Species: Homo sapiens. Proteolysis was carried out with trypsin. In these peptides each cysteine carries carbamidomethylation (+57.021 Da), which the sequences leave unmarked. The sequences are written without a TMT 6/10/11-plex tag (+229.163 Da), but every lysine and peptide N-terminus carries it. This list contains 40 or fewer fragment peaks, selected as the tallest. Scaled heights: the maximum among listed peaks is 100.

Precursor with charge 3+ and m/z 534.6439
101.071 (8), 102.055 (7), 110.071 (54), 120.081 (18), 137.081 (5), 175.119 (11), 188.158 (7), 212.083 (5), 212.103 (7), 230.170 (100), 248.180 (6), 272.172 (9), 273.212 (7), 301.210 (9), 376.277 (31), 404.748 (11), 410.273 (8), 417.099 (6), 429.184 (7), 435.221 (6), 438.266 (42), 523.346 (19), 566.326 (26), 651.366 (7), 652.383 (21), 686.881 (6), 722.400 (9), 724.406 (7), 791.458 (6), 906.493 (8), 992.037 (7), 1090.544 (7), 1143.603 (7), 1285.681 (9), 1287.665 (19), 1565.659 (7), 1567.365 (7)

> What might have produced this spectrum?
AHQIDREFK [secure]

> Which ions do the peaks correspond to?
101.071 [immonium Q] | 102.055 [immonium E] | 110.071 [immonium H] | 120.081 [immonium F] | 230.170 [cleaved tag] | 273.212 [a1] | 301.210 [b1] | 376.277 [y1] | 404.748 [y4^2+] | 410.273 [a2] | 438.266 [b2] | 523.346 [y2] | 566.326 [b3] | 651.366 [y8^2+] | 652.383 [y3] | 791.458 [y4-NH3] | 906.493 [y5-NH3]